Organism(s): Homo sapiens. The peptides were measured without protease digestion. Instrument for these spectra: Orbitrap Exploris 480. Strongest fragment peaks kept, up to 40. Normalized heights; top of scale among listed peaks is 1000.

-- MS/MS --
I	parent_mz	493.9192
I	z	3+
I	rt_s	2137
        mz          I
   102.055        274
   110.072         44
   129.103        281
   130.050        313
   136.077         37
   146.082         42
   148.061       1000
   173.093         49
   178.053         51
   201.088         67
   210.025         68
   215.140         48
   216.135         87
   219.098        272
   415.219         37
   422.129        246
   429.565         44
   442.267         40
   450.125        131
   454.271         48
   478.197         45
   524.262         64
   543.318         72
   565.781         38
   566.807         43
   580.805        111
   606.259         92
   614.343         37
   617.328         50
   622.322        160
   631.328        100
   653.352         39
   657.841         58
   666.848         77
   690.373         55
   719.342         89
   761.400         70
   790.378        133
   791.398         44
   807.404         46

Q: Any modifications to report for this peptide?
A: Yes. To be listed: oxidation on M3.

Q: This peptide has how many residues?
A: Its length is 13 residues.

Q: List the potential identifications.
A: SKM[Oxidation]DQLAKELTAE
How sure: 99%

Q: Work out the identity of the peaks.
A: 102.055 -> immonium E, 130.050 -> y1-H2O, 148.061 -> y1, 173.093 -> int. TA, 201.088 -> y2-H2O, 215.140 -> int. LT, 216.135 -> b2, 219.098 -> y2, 415.219 -> y4-H2O, 442.267 -> int. LAKE, 478.197 -> b4, 524.262 -> b9²⁺, 580.805 -> b10²⁺, 606.259 -> b5, 622.322 -> b11-H2O²⁺, 631.328 -> b11²⁺, 657.841 -> b12-H2O²⁺, 666.848 -> b12²⁺, 690.373 -> y6, 719.342 -> b6, 761.400 -> y7, 790.378 -> b7

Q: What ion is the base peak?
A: At m/z 148.061: y1, corresponding to the last residue (E), charge 1+.

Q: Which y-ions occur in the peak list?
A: y1, y2, y6 and y7.